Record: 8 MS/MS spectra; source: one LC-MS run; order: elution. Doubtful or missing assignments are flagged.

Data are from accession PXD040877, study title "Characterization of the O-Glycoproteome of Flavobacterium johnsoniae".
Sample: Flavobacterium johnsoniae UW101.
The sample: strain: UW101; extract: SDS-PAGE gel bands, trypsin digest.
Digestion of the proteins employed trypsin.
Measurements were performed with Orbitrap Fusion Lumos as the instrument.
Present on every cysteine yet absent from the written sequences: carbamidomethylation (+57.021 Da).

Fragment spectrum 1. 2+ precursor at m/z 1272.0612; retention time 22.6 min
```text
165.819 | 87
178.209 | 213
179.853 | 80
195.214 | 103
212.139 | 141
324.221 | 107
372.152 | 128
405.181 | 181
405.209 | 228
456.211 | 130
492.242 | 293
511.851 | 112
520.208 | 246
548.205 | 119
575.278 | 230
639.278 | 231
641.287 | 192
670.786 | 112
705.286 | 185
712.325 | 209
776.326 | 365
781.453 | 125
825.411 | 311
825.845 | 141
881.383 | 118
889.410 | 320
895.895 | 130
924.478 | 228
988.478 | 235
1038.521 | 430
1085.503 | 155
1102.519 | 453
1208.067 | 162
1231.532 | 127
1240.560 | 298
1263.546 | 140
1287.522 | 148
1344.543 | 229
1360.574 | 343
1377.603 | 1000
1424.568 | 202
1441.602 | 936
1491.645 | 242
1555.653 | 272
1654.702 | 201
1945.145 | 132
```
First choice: M(ox)KEDGQAIVNPGYENNQM(ox)SGGSGK (very strong)
Modifications: oxidation on M1 and oxidation on M18 | Calculated mass: 2542.1064 Da | Explained intensity: 78% | Cleavages seen: 13 of 23 | Species: Flavobacterium johnsoniae
Marked peaks: 405.209 is y_5, 492.242 is y_6, 639.278 is y_7, 881.383 is y_9, 1287.522 is y_12, 1344.543 is y_13, 1441.602 is y_14, 1555.653 is y_15, 1654.702 is y_16, 405.181 is b_3, 520.208 is b_4, 705.286 is b_6, 776.326 is b_7, 889.410 is b_8, 988.478 is b_9, 1102.519 is b_10, 575.278 is y_7-CH4SO, 1377.603 is y_14-CH4SO, 1424.568 is y_14-NH3, 1491.645 is y_15-CH4SO, 212.139 is b_2-CH4SO, 456.211 is b_4-CH4SO, 641.287 is b_6-CH4SO, 712.325 is b_7-CH4SO, 825.411 is b_8-CH4SO, 924.478 is b_9-CH4SO, 1038.521 is b_10-CH4SO, 1085.503 is b_10-NH3, 1263.546 is precursor-NH3(2+), 372.152 is int DGQA

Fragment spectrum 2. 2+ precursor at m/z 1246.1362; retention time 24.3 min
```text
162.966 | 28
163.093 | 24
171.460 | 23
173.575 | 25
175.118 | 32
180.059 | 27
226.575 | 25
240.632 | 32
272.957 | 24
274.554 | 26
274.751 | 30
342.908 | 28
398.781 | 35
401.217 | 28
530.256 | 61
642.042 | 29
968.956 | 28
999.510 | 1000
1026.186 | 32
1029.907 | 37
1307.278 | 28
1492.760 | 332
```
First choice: unidentified

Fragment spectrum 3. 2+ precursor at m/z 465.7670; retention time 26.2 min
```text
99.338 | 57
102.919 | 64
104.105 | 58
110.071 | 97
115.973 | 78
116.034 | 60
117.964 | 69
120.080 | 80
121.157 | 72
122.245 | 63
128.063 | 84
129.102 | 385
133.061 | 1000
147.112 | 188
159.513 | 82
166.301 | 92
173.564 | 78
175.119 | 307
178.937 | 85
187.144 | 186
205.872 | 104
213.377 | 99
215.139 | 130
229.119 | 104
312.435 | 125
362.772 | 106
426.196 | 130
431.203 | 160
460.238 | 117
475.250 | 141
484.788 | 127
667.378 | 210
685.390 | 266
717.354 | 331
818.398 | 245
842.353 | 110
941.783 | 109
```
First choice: not identified

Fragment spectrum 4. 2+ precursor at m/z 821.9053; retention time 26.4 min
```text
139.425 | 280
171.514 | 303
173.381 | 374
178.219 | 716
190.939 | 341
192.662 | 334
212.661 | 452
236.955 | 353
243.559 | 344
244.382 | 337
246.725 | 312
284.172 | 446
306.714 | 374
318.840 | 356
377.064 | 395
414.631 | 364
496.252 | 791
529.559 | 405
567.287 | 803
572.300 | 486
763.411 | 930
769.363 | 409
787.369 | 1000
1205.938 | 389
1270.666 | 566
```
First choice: no peptide assigned

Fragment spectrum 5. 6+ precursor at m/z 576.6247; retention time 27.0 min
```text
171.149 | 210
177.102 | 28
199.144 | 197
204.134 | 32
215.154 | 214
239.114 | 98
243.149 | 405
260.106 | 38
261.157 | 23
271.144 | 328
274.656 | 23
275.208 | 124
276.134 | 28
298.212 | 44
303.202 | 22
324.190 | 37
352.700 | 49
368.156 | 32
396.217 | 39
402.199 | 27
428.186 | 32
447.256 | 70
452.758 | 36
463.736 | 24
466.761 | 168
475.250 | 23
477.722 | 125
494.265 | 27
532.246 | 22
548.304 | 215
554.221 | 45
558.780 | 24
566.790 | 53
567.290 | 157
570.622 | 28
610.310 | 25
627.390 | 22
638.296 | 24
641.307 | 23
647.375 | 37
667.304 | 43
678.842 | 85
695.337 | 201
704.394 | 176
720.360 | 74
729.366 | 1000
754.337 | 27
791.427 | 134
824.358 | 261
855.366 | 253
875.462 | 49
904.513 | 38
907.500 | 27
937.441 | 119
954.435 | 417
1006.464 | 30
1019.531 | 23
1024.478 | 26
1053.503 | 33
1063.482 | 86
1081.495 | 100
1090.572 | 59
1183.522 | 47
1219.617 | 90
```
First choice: no peptide assigned
Several fragments fit a peptide of similar m/z: VVVCGYGDVGK (2+, m/z 576.79): 199.144 is b_2, 204.134 is y_2, 298.212 is b_3, 303.202 is y_3, 475.250 is y_5, 695.337 is y_7, 855.366 is y_8, 954.435 is y_9, 1006.464 is b_10, 1053.503 is y_10

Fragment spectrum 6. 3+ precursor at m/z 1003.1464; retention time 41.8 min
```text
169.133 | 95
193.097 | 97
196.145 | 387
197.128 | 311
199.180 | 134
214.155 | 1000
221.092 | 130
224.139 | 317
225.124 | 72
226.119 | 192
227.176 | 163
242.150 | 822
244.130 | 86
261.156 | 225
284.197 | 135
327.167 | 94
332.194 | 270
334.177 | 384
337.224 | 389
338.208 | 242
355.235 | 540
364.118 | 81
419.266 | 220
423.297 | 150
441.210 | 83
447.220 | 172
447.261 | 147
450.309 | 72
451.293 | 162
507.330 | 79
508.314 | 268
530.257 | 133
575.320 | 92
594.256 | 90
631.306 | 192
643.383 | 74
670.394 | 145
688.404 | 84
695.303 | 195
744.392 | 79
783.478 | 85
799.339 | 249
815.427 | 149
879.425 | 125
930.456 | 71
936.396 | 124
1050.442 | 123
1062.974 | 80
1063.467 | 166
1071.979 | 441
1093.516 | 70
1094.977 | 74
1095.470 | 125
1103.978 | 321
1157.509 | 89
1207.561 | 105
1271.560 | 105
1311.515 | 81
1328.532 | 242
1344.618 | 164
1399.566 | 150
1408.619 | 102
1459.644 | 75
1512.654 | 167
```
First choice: QILIGYIPGATNGWDHNYDALTM(ox)DANK (very strong)
Modifications: oxidation on M23 | Calculated mass: 3006.4182 Da | Explained intensity: 78% | Cleavages seen: 13 of 26 | Species: Flavobacterium johnsoniae
Marked peaks: 261.156 is y_2, 332.194 is y_3, 447.220 is y_4, 594.256 is y_5, 695.303 is y_6, 879.425 is y_8, 1157.509 is y_10, 1271.560 is y_11, 1408.619 is y_12, 1103.978 is y_20(2+), 242.150 is b_2, 355.235 is b_3, 688.404 is b_6, 244.130 is y_2-NH3, 530.257 is y_5-CH4SO, 631.306 is y_6-CH4SO, 744.392 is y_7-CH4SO, 815.427 is y_8-CH4SO, 930.456 is y_9-CH4SO, 1093.516 is y_10-CH4SO, 1207.561 is y_11-CH4SO, 1344.618 is y_12-CH4SO, 1459.644 is y_13-CH4SO, 1071.979 is y_20-CH4SO(2+), 1094.977 is y_20-H2O(2+), 1095.470 is y_20-NH3(2+), 224.139 is b_2-H2O, 225.124 is b_2-NH3, 337.224 is b_3-H2O, 338.208 is b_3-NH3, 450.309 is b_4-H2O, 451.293 is b_4-NH3, 507.330 is b_5-H2O, 508.314 is b_5-NH3, 670.394 is b_6-H2O, 783.478 is b_7-H2O, 214.155 is a_2, 193.097 is int GY-CO, 199.180 is int IL-CO, 221.092 is int GY, 226.119 is int PGA, 227.176 is int IL, 284.197 is int LIG, 327.167 is int PGAT, 334.177 is int IGY, 364.118 is int TM(ox)D, 441.210 is int PGATN, 447.261 is int LIGY

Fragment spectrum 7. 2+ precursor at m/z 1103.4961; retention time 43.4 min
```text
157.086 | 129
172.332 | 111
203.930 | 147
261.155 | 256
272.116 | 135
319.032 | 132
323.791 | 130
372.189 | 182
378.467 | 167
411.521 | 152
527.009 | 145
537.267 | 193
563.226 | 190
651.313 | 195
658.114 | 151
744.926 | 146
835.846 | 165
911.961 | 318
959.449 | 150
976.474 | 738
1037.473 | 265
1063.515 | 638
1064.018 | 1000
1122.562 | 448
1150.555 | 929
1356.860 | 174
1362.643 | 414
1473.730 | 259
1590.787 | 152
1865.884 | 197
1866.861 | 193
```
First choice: not identified

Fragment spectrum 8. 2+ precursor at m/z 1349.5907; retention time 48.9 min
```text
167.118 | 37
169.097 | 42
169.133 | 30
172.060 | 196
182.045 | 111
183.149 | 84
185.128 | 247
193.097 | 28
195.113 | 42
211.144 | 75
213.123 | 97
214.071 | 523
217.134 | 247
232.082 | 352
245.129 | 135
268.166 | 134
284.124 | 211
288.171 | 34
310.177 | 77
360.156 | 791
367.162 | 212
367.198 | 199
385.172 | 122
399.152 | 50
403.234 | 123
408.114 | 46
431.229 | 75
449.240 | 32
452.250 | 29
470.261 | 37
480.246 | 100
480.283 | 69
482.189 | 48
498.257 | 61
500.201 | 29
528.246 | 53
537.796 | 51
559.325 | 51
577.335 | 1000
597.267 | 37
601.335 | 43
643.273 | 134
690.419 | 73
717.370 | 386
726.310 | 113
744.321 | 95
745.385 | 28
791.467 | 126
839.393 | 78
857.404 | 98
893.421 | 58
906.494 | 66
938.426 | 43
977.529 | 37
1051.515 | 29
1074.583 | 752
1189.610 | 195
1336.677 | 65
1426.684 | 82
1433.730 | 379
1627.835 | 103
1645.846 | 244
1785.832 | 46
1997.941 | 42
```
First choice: none found